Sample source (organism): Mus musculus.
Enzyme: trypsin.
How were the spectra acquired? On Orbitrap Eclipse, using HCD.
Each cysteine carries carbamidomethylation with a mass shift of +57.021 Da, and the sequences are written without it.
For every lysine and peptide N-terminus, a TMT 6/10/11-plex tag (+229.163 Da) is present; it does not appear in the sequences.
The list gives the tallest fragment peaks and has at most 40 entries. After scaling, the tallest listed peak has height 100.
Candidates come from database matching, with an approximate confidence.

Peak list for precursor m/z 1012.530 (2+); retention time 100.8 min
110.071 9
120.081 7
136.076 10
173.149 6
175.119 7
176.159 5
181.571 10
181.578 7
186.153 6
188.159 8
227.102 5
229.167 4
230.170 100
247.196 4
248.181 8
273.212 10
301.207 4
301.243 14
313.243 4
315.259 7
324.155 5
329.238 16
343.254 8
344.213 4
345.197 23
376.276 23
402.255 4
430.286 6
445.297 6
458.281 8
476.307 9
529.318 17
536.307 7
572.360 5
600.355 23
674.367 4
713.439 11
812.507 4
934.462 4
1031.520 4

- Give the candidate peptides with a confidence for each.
  DIAALVVDNGSGM[Oxidation]CK (99%)

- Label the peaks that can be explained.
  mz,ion
376.276,y1
536.307,y2
345.197,b1
458.281,b2
529.318,b3
600.355,b4
713.439,b5
812.507,b6
934.462,y7-CH4SO
430.286,a2
572.360,a4
230.170,intact tag